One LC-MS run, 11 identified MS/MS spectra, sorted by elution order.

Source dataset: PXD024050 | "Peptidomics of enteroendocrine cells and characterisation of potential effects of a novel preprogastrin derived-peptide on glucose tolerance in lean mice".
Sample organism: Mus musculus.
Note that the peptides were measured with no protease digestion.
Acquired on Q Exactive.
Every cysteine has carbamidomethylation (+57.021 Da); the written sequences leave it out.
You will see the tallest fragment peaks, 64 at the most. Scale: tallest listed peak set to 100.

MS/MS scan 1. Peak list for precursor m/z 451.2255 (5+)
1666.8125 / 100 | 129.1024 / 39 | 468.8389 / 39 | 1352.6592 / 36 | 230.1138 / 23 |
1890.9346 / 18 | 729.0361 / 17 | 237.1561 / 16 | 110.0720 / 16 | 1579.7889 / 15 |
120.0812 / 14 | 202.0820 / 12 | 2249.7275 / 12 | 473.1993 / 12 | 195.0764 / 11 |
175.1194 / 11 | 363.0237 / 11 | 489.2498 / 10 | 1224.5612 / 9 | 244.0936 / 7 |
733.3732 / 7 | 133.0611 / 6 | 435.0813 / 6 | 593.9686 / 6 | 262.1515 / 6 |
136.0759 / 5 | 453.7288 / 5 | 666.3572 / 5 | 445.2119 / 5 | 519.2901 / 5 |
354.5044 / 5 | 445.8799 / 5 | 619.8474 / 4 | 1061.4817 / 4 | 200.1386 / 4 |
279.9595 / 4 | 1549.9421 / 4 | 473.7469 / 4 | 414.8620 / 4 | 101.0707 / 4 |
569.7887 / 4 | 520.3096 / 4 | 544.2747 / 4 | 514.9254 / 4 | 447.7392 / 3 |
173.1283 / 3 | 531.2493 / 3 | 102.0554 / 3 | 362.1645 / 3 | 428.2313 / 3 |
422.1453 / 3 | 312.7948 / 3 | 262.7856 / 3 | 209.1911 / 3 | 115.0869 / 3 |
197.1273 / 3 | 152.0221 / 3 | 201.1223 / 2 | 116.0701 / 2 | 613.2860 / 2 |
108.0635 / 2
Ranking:
1. TQDQISNIKYHEEFEKSR (almost certain, 99%)
Calculated monoisotopic mass: 2251.0869 Da; Intensity explained: 57%; Cleavages seen: 12 of 17; Species: Mus musculus
Explained peaks: 175.1194 = y1, 262.1515 = y2, 519.2901 = y4, 666.3572 = y5, 531.2493 = y8^2, 354.5044 = y8^3, 1224.5612 = y9, 1352.6592 = y10, 733.3732 = y11^2, 489.2498 = y11^3, 1579.7889 = y12, 1666.8125 = y13, 593.9686 = y14^3, 230.1138 = b2, 473.1993 = b4, 1890.9346 = y15-NH3, 173.1283 = internal IS-CO, 201.1223 = internal IS, 202.0820 = internal SN, 244.0936 = internal QD, 101.0707 = imm Q, 102.0554 = imm E, 110.0720 = imm H, 120.0812 = imm F, 136.0759 = imm Y

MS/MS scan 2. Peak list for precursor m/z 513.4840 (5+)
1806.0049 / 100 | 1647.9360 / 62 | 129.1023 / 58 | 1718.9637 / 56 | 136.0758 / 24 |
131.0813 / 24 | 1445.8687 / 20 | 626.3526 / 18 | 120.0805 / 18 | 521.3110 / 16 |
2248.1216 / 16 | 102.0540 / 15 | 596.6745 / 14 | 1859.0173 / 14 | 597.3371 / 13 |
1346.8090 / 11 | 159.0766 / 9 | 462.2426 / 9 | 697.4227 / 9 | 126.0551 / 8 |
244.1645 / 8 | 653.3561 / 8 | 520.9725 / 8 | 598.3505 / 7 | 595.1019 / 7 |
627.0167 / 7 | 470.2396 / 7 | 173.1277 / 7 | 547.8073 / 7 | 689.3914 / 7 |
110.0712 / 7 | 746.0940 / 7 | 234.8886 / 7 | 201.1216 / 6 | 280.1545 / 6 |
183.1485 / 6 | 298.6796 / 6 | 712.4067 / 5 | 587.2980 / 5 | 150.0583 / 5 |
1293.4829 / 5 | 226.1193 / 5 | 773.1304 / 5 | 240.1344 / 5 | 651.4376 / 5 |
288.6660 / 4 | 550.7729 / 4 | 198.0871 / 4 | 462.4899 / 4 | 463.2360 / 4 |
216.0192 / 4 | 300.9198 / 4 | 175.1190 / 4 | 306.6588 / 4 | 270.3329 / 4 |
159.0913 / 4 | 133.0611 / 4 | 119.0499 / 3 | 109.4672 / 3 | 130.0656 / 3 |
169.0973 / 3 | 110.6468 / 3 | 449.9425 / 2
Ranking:
1. SARFPQASASDVVVVHGRRTPIGR (highly likely, 90%)
Calculated monoisotopic mass: 2562.3891 Da; Intensity explained: 50%; Cleavages seen: 11 of 23; Species: Mus musculus
Explained peaks: 175.1190 = y1, 1346.8090 = y12, 1445.8687 = y13, 520.9725 = y14^3, 1647.9360 = y15, 1718.9637 = y16, 1806.0049 = y17, 626.3526 = y18^3, 159.0766 = b2, 462.2426 = b4, 280.1545 = b5^2, 1859.0173 = y18-H2O, 131.0813 = a2, 226.1193 = internal PQ, 110.0712 = imm H, 120.0805 = imm F

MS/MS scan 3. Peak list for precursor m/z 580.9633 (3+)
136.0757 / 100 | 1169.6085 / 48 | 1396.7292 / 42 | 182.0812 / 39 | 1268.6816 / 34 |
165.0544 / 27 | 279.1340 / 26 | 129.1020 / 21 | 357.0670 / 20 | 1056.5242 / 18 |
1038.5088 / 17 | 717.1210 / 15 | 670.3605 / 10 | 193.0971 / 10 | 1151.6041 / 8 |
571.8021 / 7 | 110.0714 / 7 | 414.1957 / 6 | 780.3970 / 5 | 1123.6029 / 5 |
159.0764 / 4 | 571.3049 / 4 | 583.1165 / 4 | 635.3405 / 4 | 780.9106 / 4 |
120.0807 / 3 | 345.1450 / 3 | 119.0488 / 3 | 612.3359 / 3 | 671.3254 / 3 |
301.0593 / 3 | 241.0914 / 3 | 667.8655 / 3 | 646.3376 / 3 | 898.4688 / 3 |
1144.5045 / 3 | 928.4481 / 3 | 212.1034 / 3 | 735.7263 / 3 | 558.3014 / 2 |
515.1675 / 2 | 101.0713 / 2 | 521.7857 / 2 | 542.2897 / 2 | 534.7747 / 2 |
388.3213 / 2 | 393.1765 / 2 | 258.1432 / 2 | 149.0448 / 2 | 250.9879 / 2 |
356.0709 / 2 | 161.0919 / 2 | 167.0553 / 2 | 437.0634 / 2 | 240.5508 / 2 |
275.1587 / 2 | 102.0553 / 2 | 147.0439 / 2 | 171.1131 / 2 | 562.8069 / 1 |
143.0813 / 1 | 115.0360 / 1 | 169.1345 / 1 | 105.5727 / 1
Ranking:
1. KPRPTSCQTLVAGYY (highly likely, 90%)
Calculated monoisotopic mass: 1739.8665 Da; Intensity explained: 58%; Cleavages seen: 6 of 14; Species: Mus musculus
Explained peaks: 182.0812 = y1, 345.1450 = y2, 1056.5242 = b9, 1169.6085 = b10, 1268.6816 = b11, 670.3605 = b12^2, 1396.7292 = b13, 780.3970 = b14^2, 1144.5045 = y10-NH3, 1038.5088 = b9-H2O, 1151.6041 = b10-H2O, 171.1131 = internal VA, 101.0713 = imm Q, 136.0757 = imm Y

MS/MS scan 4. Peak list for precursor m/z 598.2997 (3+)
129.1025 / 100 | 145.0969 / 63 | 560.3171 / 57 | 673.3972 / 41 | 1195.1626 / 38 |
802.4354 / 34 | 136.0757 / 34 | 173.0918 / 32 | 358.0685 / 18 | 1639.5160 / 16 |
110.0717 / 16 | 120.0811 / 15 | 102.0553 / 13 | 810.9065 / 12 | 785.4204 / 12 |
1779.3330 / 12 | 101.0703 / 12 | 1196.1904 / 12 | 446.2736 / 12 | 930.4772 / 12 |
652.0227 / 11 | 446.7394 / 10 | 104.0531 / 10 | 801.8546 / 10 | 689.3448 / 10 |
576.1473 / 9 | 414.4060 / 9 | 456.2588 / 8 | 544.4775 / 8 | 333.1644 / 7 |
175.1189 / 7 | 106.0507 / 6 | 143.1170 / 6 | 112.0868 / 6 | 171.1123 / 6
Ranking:
1. TANEKSTMQELNSRLA (highly likely, 90%)
Calculated monoisotopic mass: 1791.8785 Da; Intensity explained: 45%; Cleavages seen: 5 of 15; Species: Homo sapiens
Explained peaks: 446.2736 = y4, 560.3171 = y5, 673.3972 = y6, 802.4354 = y7, 810.9065 = y14^2, 173.0918 = b2, 785.4204 = y7-NH3, 145.0969 = a2, 101.0703 = imm Q, 102.0553 = imm E, 104.0531 = imm M, 112.0868 = imm R-NH3

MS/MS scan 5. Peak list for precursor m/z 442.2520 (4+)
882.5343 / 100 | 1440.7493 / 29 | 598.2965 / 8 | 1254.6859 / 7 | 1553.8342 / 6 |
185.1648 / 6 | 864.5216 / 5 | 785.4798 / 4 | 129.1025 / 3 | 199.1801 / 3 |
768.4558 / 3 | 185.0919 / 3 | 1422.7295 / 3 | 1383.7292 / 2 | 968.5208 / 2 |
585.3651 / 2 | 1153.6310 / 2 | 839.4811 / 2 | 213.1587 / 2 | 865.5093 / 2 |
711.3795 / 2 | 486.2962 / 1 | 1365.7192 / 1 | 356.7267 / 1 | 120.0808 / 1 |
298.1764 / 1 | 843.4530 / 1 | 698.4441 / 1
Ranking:
1. VLLGETGKEKLPRYY (almost certain, 99%)
Calculated monoisotopic mass: 1764.9774 Da; Intensity explained: 35%; Cleavages seen: 9 of 14; Species: Mus musculus
Explained peaks: 598.2965 = y4, 711.3795 = y5, 839.4811 = y6, 968.5208 = y7, 1153.6310 = y9, 1254.6859 = y10, 1383.7292 = y11, 1440.7493 = y12, 1553.8342 = y13, 213.1587 = b2, 1365.7192 = y11-H2O, 1422.7295 = y12-H2O, 185.1648 = a2

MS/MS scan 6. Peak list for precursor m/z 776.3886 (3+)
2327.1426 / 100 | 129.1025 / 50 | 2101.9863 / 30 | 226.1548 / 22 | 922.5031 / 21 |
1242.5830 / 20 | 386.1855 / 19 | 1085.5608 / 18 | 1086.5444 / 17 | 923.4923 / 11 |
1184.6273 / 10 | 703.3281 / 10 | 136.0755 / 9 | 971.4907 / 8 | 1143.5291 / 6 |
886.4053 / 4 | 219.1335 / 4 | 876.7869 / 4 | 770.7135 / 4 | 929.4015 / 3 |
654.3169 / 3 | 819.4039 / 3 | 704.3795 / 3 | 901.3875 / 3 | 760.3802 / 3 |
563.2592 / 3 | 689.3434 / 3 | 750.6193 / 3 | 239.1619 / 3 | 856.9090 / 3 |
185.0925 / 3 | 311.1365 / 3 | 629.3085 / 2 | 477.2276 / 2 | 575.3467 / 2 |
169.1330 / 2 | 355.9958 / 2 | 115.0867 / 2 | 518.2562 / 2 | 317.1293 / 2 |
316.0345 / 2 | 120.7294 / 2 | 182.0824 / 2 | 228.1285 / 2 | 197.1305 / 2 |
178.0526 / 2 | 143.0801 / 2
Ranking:
1. PKCPKCDKEVYFAERVTSL (highly likely, 90%)
Calculated monoisotopic mass: 2326.1450 Da; Intensity explained: 67%; Cleavages seen: 7 of 18; Species: Mus musculus
Explained peaks: 219.1335 = y2, 575.3467 = y5, 922.5031 = y8, 1085.5608 = y9, 1184.6273 = y10, 971.4907 = y16^2, 2101.9863 = y17, 226.1548 = b2, 386.1855 = b3, 1143.5291 = b9, 1242.5830 = b10, 703.3281 = b11^2, 563.2592 = b9-H2O^2, 770.7135 = precursor-NH3^3, 2327.1426 = precursor, 311.1365 = internal YF, 629.3085 = internal PKCDK, 136.0755 = imm Y

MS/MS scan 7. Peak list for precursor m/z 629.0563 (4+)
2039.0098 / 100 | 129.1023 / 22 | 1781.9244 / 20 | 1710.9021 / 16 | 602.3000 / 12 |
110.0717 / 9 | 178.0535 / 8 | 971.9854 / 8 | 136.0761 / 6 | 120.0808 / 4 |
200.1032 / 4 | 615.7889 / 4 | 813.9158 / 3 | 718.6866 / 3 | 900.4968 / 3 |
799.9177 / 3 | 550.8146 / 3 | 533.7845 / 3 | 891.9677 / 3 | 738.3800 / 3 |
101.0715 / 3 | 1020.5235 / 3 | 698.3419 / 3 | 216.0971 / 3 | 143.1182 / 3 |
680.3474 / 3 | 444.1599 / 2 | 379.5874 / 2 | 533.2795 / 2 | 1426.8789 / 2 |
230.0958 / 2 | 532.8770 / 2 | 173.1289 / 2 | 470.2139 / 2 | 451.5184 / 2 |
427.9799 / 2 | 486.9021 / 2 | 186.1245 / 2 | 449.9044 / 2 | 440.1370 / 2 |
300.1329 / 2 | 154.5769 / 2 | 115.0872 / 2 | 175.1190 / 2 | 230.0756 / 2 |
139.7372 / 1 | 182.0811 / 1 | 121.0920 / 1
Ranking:
1. SGTNDPCALCSLHSIGKIGGAQNR (highly likely, 90%)
Calculated monoisotopic mass: 2512.1911 Da; Intensity explained: 63%; Cleavages seen: 9 of 23; Species: Mus musculus
Explained peaks: 175.1190 = y1, 602.3000 = y6, 900.4968 = y9, 550.8146 = y11^2, 533.2795 = y15^3, 1710.9021 = y16, 1781.9244 = y17, 2039.0098 = y19, 680.3474 = y19^3, 718.6866 = y20^3, 186.1245 = internal GK, 200.1032 = internal AQ, 216.0971 = internal TN, 230.0756 = internal ND, 101.0715 = imm Q, 110.0717 = imm H

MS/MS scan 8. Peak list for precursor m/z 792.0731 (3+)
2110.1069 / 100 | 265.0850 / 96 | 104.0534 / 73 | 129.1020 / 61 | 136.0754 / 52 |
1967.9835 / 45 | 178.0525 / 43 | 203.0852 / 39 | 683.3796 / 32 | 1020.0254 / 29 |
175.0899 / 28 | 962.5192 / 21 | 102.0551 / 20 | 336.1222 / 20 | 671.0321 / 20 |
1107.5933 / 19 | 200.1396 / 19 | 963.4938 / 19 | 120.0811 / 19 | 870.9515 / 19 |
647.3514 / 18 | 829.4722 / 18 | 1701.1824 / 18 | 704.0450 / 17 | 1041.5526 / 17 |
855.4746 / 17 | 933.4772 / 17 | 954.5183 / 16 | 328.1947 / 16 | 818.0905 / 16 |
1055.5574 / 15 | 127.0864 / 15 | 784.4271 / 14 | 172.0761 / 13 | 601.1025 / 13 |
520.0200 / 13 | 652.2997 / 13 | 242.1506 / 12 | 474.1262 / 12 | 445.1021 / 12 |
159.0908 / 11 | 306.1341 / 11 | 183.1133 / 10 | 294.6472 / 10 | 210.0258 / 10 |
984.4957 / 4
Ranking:
1. ADQRVLTAEEKKELENLAAMD (highly likely, 90%)
Calculated monoisotopic mass: 2373.1846 Da; Intensity explained: 39%; Cleavages seen: 7 of 20; Species: Mus musculus
Explained peaks: 265.0850 = y2, 336.1222 = y3, 683.3796 = b6, 784.4271 = b7, 855.4746 = b8, 984.4957 = b9, 870.9515 = b15^2, 1020.0254 = b18^2, 2110.1069 = b19, 1055.5574 = b19^2, 102.0551 = imm E, 104.0534 = imm M

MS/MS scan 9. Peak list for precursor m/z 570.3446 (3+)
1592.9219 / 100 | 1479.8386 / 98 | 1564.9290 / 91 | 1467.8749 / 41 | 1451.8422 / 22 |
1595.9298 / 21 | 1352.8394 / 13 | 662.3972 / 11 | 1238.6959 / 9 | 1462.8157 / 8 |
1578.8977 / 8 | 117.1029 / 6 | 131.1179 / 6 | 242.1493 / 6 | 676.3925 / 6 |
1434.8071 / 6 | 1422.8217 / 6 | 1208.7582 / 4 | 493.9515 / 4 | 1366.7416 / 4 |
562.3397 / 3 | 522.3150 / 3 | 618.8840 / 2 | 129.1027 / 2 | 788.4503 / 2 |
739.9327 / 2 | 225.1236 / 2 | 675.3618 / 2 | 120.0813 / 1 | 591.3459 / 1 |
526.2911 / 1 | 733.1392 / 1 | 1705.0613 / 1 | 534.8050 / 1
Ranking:
1. LQDSARLQRLLQGLV-(amid) (almost certain, 99%)
Calculated monoisotopic mass: 1708.0108 Da; Intensity explained: 86%; Cleavages seen: 8 of 14; Species: Mus musculus
Explained peaks: 117.1029 = y1, 1352.8394 = y12, 1467.8749 = y13, 1595.9298 = y14, 242.1493 = b2, 534.8050 = b9^2, 591.3459 = b10^2, 1422.8217 = b12, 1479.8386 = b13, 1592.9219 = b14, 1578.8977 = y14-NH3, 225.1236 = b2-NH3, 526.2911 = b9-NH3^2, 1462.8157 = b13-NH3, 788.4503 = b14-NH3^2, 1451.8422 = a13, 1564.9290 = a14

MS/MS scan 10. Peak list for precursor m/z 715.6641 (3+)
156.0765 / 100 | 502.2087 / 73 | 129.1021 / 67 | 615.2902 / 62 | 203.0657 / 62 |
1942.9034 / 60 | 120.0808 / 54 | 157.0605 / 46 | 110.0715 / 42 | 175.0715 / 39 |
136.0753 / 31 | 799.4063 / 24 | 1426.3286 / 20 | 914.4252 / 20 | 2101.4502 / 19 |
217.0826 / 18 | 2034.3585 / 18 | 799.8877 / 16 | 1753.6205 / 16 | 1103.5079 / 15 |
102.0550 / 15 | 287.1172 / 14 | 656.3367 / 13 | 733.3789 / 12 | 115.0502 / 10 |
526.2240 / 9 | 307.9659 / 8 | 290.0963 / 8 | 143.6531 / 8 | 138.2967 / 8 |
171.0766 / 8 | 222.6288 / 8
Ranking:
1. SDSEEDVRALEADLLTNMH (highly likely, 90%)
Calculated monoisotopic mass: 2143.9692 Da; Intensity explained: 59%; Cleavages seen: 8 of 18; Species: Mus musculus
Explained peaks: 156.0765 = y1, 287.1172 = y2, 502.2087 = y4, 615.2902 = y5, 914.4252 = y8, 799.4063 = y14^2, 1942.9034 = y17, 203.0657 = b2, 290.0963 = b3, 733.3789 = y13-NH3^2, 175.0715 = a2, 217.0826 = internal SE, 102.0550 = imm E, 110.0715 = imm H

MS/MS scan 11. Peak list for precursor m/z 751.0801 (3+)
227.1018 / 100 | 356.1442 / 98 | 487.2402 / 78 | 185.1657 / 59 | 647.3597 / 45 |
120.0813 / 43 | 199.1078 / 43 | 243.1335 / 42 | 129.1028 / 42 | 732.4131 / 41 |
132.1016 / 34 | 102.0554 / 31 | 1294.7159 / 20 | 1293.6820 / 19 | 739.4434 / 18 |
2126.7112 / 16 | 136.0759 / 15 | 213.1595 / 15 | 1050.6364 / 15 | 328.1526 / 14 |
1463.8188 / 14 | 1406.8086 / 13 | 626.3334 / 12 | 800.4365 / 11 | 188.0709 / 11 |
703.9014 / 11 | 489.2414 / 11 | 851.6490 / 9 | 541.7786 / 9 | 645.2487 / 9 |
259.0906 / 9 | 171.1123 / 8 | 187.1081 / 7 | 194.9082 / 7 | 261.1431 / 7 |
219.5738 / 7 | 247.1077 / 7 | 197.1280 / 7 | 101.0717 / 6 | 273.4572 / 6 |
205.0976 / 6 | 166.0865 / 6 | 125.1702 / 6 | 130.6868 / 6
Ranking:
1. VIQELRPTLNELGISTPEEL (highly likely, 90%)
Calculated monoisotopic mass: 2250.2107 Da; Intensity explained: 54%; Cleavages seen: 9 of 19; Species: Mus musculus
Explained peaks: 132.1016 = y1, 261.1431 = y2, 487.2402 = y4, 213.1595 = b2, 739.4434 = b6, 1050.6364 = b9, 647.3597 = b11^2, 1406.8086 = b12, 703.9014 = b12^2, 1463.8188 = b13, 732.4131 = b13^2, 243.1335 = y2-H2O, 185.1657 = a2, 328.1526 = internal TPE, 356.1442 = internal PEE, 101.0717 = imm Q, 102.0554 = imm E